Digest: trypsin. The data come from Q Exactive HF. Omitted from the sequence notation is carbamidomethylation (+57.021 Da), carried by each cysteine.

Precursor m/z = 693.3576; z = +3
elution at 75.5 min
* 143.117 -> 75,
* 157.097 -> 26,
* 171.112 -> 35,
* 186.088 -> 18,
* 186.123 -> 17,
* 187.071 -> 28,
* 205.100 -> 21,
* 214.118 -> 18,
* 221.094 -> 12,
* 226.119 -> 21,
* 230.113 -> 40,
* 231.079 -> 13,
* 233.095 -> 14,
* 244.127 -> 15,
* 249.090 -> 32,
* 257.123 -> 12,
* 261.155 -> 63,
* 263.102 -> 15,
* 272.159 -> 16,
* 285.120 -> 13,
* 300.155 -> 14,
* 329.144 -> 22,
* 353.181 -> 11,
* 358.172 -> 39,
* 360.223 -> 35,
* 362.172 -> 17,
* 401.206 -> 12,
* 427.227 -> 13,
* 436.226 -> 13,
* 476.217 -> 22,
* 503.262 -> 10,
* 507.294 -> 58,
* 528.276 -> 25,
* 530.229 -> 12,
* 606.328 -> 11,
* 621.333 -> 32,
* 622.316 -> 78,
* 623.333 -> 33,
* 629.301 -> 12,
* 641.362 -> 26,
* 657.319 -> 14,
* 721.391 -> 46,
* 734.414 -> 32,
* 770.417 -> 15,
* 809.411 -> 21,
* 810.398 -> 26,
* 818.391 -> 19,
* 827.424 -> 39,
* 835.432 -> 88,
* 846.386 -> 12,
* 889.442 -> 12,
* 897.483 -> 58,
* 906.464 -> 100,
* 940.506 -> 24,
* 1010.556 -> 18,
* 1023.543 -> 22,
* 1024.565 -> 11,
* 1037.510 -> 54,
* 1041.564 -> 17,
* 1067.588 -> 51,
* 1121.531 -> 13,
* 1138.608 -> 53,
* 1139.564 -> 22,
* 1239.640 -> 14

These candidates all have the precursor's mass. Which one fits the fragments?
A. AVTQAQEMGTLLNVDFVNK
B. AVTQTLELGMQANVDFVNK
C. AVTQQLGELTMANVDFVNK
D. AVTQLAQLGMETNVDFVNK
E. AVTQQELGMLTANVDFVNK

C
Matched ions (b and y): 8 for A, 9 for B, 15 for C, 8 for D and 13 for E.

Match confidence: confident
Fragment annotation: 261.155 y2 | 360.223 y3 | 507.294 y4 | 622.316 y5 | 721.391 y6 | 835.432 y7 | 906.464 y8 | 1037.510 y9 | 171.112 b2 | 272.159 b3 | 528.276 b5 | 641.362 b6 | 827.424 b8 | 940.506 b9 | 1041.564 b10 | 244.127 y2-NH3 | 818.391 y7-NH3 | 889.442 y8-NH3 | 1121.531 y10-NH3 | 809.411 b8-H2O | 810.398 b8-NH3 | 1023.543 b10-H2O | 143.117 a2 | 186.088 int(AN) | 186.123 int(NV-CO) | 187.071 int(GE) | 205.100 int(TM-CO) | 214.118 int(NV) | 230.113 int(TQ) | 233.095 int(TM) | 257.123 int(QQ) | 263.102 int(DF) | 300.155 int(LGE) | 329.144 int(NVD) | 358.172 int(TQQ) | 362.172 int(VDF) | 401.206 int(GELT) | 427.227 int(QQLG) | 476.217 int(NVDF)